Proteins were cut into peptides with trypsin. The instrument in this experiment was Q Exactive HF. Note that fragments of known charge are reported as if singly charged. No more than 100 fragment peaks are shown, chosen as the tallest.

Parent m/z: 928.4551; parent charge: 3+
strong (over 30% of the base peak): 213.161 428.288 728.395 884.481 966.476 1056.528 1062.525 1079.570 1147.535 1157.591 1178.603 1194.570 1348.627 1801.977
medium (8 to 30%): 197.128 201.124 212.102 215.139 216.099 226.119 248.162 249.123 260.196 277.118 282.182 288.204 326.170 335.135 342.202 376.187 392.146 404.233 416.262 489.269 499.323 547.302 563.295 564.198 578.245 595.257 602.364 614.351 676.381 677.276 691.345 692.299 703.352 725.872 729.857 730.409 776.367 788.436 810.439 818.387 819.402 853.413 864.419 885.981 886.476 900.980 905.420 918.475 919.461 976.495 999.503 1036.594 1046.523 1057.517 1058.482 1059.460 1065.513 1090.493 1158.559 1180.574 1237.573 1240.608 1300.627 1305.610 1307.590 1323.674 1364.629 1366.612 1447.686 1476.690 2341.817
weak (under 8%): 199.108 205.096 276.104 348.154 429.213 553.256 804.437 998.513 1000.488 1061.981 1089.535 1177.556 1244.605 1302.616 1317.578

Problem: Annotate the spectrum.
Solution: 260.196 = y2, 428.288 = y4, 499.323 = y5, 614.351 = y6, 728.395 = y7, 884.481 = y9, 999.503 = y10, 1056.528 = y11, 1157.591 = y12, 1476.690 = y15, 213.161 = b2, 342.202 = b3, 489.269 = b4, 602.364 = b5, 730.409 = b6, 1065.513 = b9, 1194.570 = b10, 810.439 = y8-NH3, 1240.608 = y13-CH4SO, 729.857 = y15-H2O++, 1177.556 = b10-NH3, 282.182 = PAL internal, 376.187 = VEF internal

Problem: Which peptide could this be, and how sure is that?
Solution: IVEFLQGYDEITAM[Oxidation]TGDGVNDAPALK
Est. probability: 0.99
Close rivals: none found

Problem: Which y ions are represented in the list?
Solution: y2, y4, y5, y6, y7, y9, y10, y11, y12 and y15.

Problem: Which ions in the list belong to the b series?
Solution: b2, b3, b4, b5, b6, b9 and b10.